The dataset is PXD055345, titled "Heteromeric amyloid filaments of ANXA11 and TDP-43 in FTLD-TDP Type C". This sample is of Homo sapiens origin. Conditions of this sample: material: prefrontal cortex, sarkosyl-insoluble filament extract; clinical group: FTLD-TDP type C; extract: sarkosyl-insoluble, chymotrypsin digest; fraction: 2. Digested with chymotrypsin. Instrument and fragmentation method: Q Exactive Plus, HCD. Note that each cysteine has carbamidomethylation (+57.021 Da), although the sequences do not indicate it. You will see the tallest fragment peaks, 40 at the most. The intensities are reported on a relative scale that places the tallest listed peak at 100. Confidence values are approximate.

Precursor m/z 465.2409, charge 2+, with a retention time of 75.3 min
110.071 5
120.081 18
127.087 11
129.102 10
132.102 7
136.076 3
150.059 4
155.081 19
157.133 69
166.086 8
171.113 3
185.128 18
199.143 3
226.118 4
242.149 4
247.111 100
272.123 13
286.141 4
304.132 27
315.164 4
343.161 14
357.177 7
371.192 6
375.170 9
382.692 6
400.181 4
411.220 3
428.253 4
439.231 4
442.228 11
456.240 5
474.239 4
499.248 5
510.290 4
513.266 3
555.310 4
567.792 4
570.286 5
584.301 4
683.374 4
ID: AIGDVVAGPM
Assignment confidence: 99%
Mods: none; Calculated mass: 928.4688 Da; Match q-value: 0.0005; Cleavage: one end was not made by the enzyme
Annotation:
150.059 y1
247.111 y2
304.132 y3
375.170 y4
474.239 y5
185.128 b2
242.149 b3
357.177 b4
456.240 b5
555.310 b6
683.374 b8
157.133 a2
428.253 a5
127.087 internal GP-CO
155.081 internal GP
171.113 internal IG
199.143 internal VV
226.118 internal AGP
272.123 internal GDV
286.141 internal IGD
371.192 internal GDVV